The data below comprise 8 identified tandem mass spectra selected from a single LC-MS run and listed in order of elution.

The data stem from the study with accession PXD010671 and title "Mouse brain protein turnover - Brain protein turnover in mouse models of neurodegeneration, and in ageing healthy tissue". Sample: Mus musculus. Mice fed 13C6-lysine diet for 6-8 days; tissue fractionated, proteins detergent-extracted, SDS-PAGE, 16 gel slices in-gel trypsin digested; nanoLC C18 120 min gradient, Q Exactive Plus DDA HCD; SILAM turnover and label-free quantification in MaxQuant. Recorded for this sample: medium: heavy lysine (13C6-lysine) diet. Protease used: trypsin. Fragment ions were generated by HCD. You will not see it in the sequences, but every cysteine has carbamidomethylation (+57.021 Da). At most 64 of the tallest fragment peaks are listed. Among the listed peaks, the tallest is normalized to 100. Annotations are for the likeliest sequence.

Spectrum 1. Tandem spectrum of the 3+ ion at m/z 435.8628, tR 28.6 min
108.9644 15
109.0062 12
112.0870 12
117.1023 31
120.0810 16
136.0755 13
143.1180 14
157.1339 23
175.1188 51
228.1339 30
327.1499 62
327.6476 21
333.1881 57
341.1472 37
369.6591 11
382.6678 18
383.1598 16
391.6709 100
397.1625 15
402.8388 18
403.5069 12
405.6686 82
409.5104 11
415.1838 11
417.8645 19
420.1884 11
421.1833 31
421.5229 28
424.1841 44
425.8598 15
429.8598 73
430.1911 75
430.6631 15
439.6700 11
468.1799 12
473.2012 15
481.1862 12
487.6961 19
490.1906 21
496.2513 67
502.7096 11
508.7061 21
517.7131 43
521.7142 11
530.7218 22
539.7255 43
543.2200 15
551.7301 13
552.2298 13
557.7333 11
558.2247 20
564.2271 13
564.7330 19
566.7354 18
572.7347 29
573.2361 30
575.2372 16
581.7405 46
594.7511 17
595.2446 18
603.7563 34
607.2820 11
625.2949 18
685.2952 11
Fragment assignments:
175.1188  y_1
333.1881  y_3
496.2513  y_4
439.6700  y_7²⁺
490.1906  y_8²⁺
539.7255  y_9²⁺
603.7563  y_10²⁺
402.8388  y_10³⁺
228.1339  b_2
430.6631  y_7-H2O²⁺
481.1862  y_8-H2O²⁺
530.7218  y_9-H2O²⁺
594.7511  y_10-H2O²⁺
595.2446  y_10-NH3²⁺
429.8598  precursor-H2O³⁺
430.1911  precursor-NH3³⁺
112.0870  Imm-R-NH3
136.0755  Imm-Y
Candidates, best first:
1. VQVTSQEYSAR and a calcium ion in place of two protons (+37.947 Da), position not fixed by the fragments: 90%

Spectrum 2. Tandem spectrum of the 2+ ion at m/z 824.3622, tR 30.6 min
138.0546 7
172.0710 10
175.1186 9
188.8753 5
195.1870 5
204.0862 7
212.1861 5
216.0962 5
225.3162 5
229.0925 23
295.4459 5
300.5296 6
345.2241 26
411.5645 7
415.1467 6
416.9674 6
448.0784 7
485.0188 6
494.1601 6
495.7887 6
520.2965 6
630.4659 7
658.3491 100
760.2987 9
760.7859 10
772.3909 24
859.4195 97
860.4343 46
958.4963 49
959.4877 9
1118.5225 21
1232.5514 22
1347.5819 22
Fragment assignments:
175.1186  y_1
345.2241  y_3
658.3491  y_6
772.3909  y_7
859.4195  y_8
958.4963  y_9
1118.5225  y_10
1232.5514  y_11
1347.5819  y_12
172.0710  b_2
229.0925  b_3
Candidates, best first:
1. NGGADNCVSNPSEGIR selected as M+1: 99%

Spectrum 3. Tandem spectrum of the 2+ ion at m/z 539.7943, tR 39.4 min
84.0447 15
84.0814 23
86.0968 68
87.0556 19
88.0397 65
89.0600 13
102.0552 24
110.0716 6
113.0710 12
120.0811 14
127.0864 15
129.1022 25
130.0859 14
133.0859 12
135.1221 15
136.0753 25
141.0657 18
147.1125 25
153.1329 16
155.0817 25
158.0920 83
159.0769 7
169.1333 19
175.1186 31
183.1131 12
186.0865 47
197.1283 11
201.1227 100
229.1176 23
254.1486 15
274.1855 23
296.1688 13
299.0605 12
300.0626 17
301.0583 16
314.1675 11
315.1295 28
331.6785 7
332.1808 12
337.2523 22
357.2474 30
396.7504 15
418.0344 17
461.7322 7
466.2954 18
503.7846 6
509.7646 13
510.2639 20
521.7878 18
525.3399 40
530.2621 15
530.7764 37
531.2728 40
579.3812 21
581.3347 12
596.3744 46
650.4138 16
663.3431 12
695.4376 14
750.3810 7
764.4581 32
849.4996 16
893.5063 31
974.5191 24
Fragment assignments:
153.1329  y_1
337.2523  y_3
466.2954  y_4
579.3812  y_5
650.4138  y_6
764.4581  y_7
893.5063  y_8
186.0865  b_2
315.1295  b_3
135.1221  y_1-H2O
87.0556  a_1
158.0920  a_2
531.2728  precursor-NH3²⁺
314.1675  int(AIE)
84.0447  Imm-E-H2O
86.0968  Imm-L/I
102.0552  Imm-E
Candidates, best first:
1. NAENAIEALK[Label:13C(6)]: 99%

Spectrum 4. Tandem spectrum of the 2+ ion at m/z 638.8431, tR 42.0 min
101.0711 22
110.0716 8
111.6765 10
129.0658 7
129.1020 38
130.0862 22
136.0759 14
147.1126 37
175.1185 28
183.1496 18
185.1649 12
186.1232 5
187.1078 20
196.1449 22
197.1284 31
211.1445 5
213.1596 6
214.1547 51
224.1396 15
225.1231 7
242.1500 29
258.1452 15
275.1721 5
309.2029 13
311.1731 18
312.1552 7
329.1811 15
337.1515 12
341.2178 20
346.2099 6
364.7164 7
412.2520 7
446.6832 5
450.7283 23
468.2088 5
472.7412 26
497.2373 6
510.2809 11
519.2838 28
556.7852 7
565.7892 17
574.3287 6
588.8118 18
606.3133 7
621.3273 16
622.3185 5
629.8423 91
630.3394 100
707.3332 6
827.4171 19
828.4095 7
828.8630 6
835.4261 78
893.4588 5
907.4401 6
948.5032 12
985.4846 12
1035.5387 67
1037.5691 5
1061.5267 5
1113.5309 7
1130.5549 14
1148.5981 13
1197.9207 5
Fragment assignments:
147.1126  y_1
275.1721  y_2
346.2099  y_3
497.2373  y_4
835.4261  y_7
948.5032  y_8
1035.5387  y_9
242.1500  b_2
329.1811  b_3
129.1020  y_1-H2O
130.0862  y_1-NH3
258.1452  y_2-NH3
224.1396  b_2-H2O
225.1231  b_2-NH3
311.1731  b_3-H2O
312.1552  b_3-NH3
985.4846  b_9-NH3
101.0711  a_1
214.1547  a_2
629.8423  precursor-H2O²⁺
630.3394  precursor-NH3²⁺
183.1496  int(LP-CO)
211.1445  int(LP)
Candidates, best first:
1. QLSLPLQEAQK with a sodium ion in place of a proton (+21.982 Da) (unlocalised): 90%

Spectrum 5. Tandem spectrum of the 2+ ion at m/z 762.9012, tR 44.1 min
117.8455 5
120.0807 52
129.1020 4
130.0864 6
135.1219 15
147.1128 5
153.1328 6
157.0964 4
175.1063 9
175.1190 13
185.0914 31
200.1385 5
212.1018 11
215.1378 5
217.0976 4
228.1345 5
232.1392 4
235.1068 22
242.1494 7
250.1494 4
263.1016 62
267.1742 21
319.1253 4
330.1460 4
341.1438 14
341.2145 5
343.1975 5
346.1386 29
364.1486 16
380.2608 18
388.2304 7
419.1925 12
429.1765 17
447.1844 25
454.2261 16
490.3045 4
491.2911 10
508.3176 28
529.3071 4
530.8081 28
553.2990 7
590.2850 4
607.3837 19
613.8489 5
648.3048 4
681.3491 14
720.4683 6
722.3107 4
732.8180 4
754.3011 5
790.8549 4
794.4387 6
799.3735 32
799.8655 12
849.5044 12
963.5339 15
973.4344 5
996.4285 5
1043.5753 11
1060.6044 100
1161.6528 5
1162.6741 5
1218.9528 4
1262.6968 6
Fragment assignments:
153.1328  y_1
267.1742  y_2
380.2608  y_3
508.3176  y_4
607.3837  y_5
720.4683  y_6
849.5044  y_7
1060.6044  y_9
530.8081  y_9²⁺
1161.6528  y_10
1262.6968  y_11
263.1016  b_2
364.1486  b_3
135.1219  y_1-H2O
250.1494  y_2-NH3
490.3045  y_4-H2O
491.2911  y_4-NH3
1043.5753  y_9-NH3
346.1386  b_3-H2O
447.1844  b_4-H2O
235.1068  a_2
200.1385  int(VQ-CO)
212.1018  int(PN)
228.1345  int(VQ)
242.1494  int(QL)
341.1438  int(PNE)
341.2145  int(LVQ)
454.2261  int(PNEL)
553.2990  int(PNELV)
681.3491  int(PNELVQ)
120.0807  Imm-F
Candidates, best first:
1. FDTTPNELVQLNK[Label:13C(6)]: 99%

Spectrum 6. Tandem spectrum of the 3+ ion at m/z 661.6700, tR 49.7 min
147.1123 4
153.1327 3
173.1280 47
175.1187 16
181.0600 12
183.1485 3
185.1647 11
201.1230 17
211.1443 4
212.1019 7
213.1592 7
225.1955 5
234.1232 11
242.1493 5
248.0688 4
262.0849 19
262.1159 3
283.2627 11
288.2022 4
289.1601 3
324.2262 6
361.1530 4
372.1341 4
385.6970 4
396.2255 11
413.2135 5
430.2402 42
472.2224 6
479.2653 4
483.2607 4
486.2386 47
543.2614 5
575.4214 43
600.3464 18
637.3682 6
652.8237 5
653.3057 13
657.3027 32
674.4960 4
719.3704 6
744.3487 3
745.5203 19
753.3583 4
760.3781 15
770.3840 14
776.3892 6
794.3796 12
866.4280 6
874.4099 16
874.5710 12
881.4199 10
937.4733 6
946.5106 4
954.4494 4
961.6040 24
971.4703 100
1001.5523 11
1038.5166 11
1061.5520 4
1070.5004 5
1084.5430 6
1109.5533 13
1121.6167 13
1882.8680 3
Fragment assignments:
175.1187  y_1
430.2402  y_4
600.3464  y_6
760.3781  y_7
874.4099  y_8
971.4703  y_9
486.2386  y_9²⁺
262.0849  b_2
472.2224  b_4
543.2614  b_5
657.3027  b_6
770.3840  b_7
413.2135  y_4-NH3
954.4494  y_9-NH3
753.3583  b_7-NH3
881.4199  b_8-NH3
183.1485  int(PL-CO)
211.1443  int(PL)
212.1019  int(PN)
242.1493  int(LQ)
372.1341  int(PNC)
396.2255  int(PLAN)
637.3682  int(PLANLQ)
Candidates, best first:
1. NM[Oxidation]PLANLQIPNCGLPSAR selected as M+1: 98%

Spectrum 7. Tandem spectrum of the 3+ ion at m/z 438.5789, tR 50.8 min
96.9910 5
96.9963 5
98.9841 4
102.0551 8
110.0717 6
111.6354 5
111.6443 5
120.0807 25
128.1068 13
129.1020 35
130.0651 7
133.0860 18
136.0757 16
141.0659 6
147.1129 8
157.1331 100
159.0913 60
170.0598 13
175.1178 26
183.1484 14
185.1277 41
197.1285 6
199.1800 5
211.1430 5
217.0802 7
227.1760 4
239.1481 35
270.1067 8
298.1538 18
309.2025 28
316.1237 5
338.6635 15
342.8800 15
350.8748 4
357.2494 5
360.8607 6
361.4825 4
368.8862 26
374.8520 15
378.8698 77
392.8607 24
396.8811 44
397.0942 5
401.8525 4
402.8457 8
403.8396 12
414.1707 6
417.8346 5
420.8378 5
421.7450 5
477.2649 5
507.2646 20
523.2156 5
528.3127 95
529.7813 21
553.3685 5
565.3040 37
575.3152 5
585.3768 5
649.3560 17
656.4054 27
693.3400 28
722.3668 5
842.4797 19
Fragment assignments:
175.1178  y_1
528.3127  y_4
656.4054  y_5
842.4797  y_6
421.7450  y_6²⁺
529.7813  y_8²⁺
565.3040  y_9²⁺
185.1277  b_2
477.2649  y_7-H2O²⁺
157.1331  a_2
102.0551  Imm-E
159.0913  Imm-W
Candidates, best first:
1. ALASEWKPE[Methyl]IR: 85%
2. none of these: 15%

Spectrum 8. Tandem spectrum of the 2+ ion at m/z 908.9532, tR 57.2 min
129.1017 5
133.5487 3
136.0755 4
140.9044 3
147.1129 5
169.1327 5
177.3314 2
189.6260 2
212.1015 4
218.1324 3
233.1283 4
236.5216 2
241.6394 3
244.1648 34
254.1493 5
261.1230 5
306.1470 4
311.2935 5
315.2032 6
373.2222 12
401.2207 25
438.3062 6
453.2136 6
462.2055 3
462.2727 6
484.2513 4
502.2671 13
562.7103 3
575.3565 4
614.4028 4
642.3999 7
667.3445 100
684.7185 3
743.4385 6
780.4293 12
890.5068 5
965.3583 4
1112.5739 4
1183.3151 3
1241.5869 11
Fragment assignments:
147.1129  y_1
244.1648  y_2
315.2032  y_3
462.2727  y_4
575.3565  y_5
1112.5739  y_9
261.1230  b_2
462.2055  b_4
129.1017  y_1-H2O
233.1283  a_2
136.0755  Imm-Y
Candidates, best first:
1. YPNSLECTYIIFAPK selected as M+1: 98%